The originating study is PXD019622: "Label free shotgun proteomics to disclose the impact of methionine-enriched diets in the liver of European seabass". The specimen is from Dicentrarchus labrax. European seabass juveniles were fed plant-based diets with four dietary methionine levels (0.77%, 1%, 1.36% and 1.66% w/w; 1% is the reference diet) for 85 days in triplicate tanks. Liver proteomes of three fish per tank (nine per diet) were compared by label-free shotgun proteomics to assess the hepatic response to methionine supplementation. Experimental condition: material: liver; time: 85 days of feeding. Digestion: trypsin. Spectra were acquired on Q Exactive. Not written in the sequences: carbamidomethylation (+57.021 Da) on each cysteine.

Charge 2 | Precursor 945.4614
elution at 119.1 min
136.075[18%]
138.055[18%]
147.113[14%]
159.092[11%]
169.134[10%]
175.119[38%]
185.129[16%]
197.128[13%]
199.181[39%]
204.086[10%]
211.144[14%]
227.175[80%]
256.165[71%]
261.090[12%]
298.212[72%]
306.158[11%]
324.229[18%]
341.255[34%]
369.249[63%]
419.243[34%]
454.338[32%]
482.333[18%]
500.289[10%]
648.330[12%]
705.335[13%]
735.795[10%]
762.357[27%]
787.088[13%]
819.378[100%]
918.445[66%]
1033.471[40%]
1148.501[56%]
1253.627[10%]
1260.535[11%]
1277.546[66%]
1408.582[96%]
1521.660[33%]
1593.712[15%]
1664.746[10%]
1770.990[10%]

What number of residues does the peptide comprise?
It has 18 residues.

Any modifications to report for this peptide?
No reportable modification.

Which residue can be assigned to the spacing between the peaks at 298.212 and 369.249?
Here the gap is 71.037, a match for alanine (A) with its residue mass of 71.037.

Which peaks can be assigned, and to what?
175.119 y1+, 306.158 y2+, 419.243 y3+, 705.335 y6+, 762.357 y7+, 819.378 y8+, 918.445 y9+, 1033.471 y10+, 1148.501 y11+, 1277.546 y12+, 1408.582 y13+, 1521.660 y14+, 227.175 b2+, 298.212 b3+, 369.249 b4+, 482.333 b5+, 199.181 a2+, 341.255 a4+, 454.338 a5+, 185.129 LA internal, 256.165 LAA internal, 261.090 ME internal

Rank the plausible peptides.
LLAALMEDDVGGGNDLMR (confident, 99%)